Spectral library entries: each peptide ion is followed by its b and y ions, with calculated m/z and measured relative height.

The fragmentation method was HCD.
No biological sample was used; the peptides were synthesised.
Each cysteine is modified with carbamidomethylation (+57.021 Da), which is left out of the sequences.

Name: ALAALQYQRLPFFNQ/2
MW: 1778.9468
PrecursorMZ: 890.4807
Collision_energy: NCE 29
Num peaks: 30
147.076 17 y1
185.128 24 b2
256.166 50 b3
261.119 34 y2
327.203 54 b4
408.188 19 y3
440.287 17 b5
508.288 11 b9^2
555.256 4 y4
564.830 5 b10^2
568.345 8 b6
613.356 3 b11^2
652.309 78 y5
686.890 4 b12^2
731.409 7 b7
765.393 14 y6
859.467 3 b8
921.494 25 y7
1015.568 42 b9
1049.553 28 y8
1128.652 100 b10
1212.616 53 y9
1225.705 2 b11
1340.675 50 y10
1372.774 29 b12
1453.759 20 y11
1519.842 28 b13
1524.796 8 y12
1595.833 4 y13
1633.885 5 b14

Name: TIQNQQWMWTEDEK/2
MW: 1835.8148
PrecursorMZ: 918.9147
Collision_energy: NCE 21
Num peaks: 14
276.155 13 y2
391.182 12 y3
520.225 10 y4
585.299 11 b5
621.273 50 y5
713.358 19 b6
807.352 67 y6
811.849 100 y12^2
899.437 14 b7
938.392 35 y7
1030.477 18 b8
1124.472 62 y8
1252.530 36 y9
1494.632 11 y11

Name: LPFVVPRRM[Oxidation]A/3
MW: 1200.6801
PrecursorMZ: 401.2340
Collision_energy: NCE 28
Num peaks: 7
211.144 5 b2
323.676 1 y5^2
373.211 5 y6^2
422.745 35 y7^2
496.279 100 y8^2
544.805 99 y9^2
646.345 1 y5

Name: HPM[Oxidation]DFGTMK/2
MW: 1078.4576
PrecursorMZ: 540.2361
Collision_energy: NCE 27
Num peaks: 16
147.113 27 y1
235.119 24 b2
278.153 10 y2
379.201 2 y3
401.663 1 b7^2
436.222 3 y4
471.707 100 y8^2
497.181 9 b4
583.291 19 y5
644.250 1 b5
698.318 6 y6
701.271 3 b6
802.319 10 b7
845.353 10 y7
933.359 9 b8
942.406 37 y8

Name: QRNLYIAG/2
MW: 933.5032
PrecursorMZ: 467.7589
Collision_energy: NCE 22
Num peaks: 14
147.076 70 y2
256.651 2 b4^2
260.160 12 y3
285.167 1 b2
338.182 40 b5^2
394.724 47 b6^2
399.210 1 b3
423.224 2 y4
430.243 27 b7^2
512.294 15 b4
675.357 94 b5
788.441 100 b6
806.452 1 y7
859.478 1 b7

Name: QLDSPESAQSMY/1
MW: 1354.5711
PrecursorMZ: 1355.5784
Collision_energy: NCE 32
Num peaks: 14
182.081 19 y1
242.150 31 b2
313.122 11 y2
357.177 55 b3
400.154 13 y3
444.209 76 b4
528.212 23 y4
599.249 11 y5
670.304 44 b6
757.336 25 b7
828.373 62 b8
912.377 100 y8
956.432 22 b9
1043.464 22 b10